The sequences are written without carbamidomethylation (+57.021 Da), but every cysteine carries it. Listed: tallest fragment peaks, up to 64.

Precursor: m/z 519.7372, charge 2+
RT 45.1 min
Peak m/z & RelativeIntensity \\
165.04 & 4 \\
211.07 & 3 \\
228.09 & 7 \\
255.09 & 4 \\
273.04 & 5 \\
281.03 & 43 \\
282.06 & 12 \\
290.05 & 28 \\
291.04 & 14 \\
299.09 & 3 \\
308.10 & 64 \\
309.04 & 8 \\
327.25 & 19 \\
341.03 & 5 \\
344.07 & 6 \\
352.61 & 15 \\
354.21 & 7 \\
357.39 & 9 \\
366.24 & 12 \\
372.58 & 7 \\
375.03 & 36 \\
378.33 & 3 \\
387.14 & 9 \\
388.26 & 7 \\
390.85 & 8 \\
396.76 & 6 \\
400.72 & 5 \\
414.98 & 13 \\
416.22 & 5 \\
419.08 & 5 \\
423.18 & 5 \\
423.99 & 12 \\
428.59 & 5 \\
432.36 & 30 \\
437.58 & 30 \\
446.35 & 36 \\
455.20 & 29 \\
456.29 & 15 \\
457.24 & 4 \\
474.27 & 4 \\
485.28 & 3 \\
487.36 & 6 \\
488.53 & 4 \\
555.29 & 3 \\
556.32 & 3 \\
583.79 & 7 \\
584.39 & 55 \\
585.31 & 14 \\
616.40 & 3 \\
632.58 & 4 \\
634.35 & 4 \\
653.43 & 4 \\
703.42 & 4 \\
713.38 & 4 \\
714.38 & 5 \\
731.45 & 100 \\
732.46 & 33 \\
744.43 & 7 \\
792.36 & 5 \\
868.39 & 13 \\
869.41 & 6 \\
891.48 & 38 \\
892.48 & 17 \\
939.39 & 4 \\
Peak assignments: 290.05 y2-H2O, 308.10 y2, 327.25 b3, 366.24 b6²⁺, 446.35 b7²⁺, 455.20 y3, 584.39 b5, 585.31 b5 M+1, 703.42 a6, 713.38 b6-H2O, 714.38 b6-NH3, 731.45 b6, 732.46 b6 M+1, 868.39 y6, 869.41 y6 M+1, 891.48 b7, 892.48 b7 M+1, 939.39 y7
Rank 1: VAREQFCE
Chance of being right: 99%
Mods: only the fixed ones | Elemental formula: C43H67N13O15S | Monoisotopic mass: 1037.4600 Da | Precursor mass error: -0.2 ppm | Protein's organism: Schizosaccharomyces pombe | Precursor neutral mass: 1037.460 Da

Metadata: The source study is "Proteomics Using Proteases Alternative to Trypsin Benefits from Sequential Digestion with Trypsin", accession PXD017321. The sample was obtained from Schizosaccharomyces pombe OY26. Sample conditions: strain: oy26; material: whole cell lysate; extract: in-gel digest with GluC. Proteins were proteolysed with Glu-C. Acquisition details: instrument LTQ Orbitrap Elite, fragmentation CID. Fragment tolerance: 0.5 m/z.